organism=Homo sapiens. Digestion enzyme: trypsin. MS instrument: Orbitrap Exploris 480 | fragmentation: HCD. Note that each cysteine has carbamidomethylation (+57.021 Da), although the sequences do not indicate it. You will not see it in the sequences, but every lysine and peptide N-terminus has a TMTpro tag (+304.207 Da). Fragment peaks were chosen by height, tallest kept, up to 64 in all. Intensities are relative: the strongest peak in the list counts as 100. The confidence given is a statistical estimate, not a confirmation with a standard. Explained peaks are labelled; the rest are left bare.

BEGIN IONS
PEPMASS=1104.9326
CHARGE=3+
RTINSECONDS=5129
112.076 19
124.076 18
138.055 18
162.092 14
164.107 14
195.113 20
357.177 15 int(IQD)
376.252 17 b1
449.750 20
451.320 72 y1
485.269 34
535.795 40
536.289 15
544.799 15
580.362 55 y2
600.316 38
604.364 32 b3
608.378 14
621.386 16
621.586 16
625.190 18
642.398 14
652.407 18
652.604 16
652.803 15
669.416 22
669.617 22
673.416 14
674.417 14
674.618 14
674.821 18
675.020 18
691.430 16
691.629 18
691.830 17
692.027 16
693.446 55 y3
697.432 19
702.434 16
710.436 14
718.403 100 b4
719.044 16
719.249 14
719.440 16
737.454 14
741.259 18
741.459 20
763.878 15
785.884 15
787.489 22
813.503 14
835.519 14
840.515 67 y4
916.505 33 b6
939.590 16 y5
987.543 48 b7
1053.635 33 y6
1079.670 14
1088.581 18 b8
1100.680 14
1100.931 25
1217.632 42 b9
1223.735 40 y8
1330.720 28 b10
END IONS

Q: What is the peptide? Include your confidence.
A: AVENPTATEIQDVCSAVGLNVFLEK
Est. probability: 0.99
Next best: n/a